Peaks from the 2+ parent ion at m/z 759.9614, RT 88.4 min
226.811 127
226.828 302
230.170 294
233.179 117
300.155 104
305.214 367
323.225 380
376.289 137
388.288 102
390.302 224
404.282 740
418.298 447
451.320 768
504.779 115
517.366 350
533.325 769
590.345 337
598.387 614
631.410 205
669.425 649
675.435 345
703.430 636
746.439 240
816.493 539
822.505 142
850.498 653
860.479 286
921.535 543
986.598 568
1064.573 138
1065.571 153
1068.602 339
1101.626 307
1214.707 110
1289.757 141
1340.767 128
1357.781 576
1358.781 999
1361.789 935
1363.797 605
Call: [TMTpro]-LN[Deamidated]GLFAFK[TMTpro]
ID confidence: very strong
Other possibilities: -
Bonds covered: 7 of 7
From protein: Large ribosomal subunit protein uL3 (rplC, Q6MJ15)
Stretches of unproven order: none
Interpreted peaks: 305.214: intact tag | 390.302: a1 | 418.298: b1 | 451.320: y1 | 533.325: b2 | 590.345: b3 | 598.387: y2 | 669.425: y3 | 675.435: a4 | 703.430: b4 | 816.493: y4 | 822.505: a5 | 850.498: b5 | 921.535: b6 | 986.598: y6 | 1068.602: b7 | 1101.626: y7

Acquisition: Cleavage enzyme: trypsin. MS instrument: Orbitrap Fusion Lumos.